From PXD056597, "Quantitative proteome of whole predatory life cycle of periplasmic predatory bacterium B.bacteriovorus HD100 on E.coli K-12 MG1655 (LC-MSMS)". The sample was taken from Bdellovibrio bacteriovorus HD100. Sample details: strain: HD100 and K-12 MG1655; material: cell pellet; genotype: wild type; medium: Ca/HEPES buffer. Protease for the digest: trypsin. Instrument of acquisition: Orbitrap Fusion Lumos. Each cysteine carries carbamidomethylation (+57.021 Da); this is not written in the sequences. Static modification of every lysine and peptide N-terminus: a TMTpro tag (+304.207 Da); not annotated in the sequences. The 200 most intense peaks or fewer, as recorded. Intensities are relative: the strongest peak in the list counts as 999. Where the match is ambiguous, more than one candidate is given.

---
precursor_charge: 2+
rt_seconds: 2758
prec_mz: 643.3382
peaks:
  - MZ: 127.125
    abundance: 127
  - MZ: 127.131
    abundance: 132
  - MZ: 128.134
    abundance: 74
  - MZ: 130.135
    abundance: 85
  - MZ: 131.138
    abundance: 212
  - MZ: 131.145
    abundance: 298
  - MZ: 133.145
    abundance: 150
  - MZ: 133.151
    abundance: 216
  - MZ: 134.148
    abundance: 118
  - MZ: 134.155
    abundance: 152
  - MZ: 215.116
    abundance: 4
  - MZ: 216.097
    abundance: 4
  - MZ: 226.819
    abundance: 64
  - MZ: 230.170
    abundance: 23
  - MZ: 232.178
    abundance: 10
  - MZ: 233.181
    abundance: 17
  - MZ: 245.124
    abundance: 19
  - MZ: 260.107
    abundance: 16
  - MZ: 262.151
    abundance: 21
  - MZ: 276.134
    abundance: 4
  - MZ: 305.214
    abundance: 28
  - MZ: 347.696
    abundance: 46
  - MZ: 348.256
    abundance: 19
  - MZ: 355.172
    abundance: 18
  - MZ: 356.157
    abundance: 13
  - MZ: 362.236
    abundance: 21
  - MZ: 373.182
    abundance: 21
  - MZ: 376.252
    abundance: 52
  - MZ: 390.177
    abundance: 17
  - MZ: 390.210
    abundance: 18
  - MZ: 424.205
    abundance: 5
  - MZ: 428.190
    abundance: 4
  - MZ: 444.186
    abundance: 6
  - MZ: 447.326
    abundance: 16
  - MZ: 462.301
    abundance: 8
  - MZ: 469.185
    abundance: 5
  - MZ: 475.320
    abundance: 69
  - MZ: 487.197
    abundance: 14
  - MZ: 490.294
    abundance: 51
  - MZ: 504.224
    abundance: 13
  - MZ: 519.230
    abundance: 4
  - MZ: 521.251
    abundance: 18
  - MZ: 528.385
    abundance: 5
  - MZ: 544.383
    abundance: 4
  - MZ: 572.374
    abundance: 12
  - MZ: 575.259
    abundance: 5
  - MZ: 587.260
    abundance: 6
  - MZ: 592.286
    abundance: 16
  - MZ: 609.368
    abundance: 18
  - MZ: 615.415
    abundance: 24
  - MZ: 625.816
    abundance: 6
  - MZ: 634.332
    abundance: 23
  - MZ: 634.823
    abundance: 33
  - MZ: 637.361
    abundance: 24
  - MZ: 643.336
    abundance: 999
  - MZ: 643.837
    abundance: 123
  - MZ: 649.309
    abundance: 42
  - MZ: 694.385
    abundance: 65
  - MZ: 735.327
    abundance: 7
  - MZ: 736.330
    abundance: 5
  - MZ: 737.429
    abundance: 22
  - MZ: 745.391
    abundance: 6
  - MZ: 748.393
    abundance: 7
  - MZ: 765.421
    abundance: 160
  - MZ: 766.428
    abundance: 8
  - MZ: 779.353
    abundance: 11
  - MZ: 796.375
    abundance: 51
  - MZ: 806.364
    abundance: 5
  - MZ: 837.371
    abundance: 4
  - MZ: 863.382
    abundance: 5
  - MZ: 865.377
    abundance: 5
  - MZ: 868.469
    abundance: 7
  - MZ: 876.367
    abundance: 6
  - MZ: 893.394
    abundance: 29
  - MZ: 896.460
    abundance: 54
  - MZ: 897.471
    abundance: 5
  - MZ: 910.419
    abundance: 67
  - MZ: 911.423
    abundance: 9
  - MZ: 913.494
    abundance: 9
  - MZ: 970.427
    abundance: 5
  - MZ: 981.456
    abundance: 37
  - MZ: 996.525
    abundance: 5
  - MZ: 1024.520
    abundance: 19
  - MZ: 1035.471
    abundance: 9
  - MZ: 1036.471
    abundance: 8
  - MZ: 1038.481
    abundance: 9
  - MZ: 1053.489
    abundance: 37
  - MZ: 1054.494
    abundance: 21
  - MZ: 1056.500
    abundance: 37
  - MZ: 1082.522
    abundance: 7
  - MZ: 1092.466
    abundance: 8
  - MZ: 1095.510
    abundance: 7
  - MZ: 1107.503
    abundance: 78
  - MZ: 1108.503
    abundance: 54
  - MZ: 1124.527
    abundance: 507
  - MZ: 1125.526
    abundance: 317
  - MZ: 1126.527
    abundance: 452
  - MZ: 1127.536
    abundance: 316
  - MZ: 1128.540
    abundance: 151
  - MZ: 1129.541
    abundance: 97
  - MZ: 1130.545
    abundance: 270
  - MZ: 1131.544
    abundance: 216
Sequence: ANFGAMQSR (firm, 99%)
PTMs: only the fixed ones
Formula: C48[13C]7H89N15[15N]2O16S
Monoisotopic mass: 1284.6569 Da
Precursor error: +3.8 ppm
Backbone bonds with an ion: 7 of 8
Order not shown by the fragments: S8-R9
Annotation: y2 at 262.151, y3 at 390.210, y4 at 521.251, y5 at 592.286, y6 at 649.309, y7 at 796.375, y8 at 910.419, b1 at 376.252, b2 at 490.294, b3 at 637.361, b4 at 694.385, b5 at 765.421, b6 at 896.460, b7 at 1024.520, y2-NH3 at 245.124, y3-NH3 at 373.182, y4-NH3 at 504.224, y5-NH3 at 575.259, y7-NH3 at 779.353, y7-NH3++ at 390.177, y8-NH3 at 893.394, b5-NH3 at 748.393, a1 at 348.256, a2 at 462.301, a3 at 609.368, a5 at 737.429, a6 at 868.469, a7 at 996.525, p-H2O++ at 634.332, p-NH3++ at 634.823, p++ at 643.336, int GAM at 260.107, int FGA at 276.134, whole tag at 305.214, tag reporter at 127.125, tag reporter at 127.131, tag reporter at 128.134, tag reporter at 130.135, tag reporter at 131.138, tag reporter at 131.145, tag reporter at 133.145, tag reporter at 133.151, tag reporter at 134.148, tag reporter at 134.155, p++ isotope at 643.837, b5 isotope at 766.428, b6 isotope at 897.471, y8 isotope at 911.423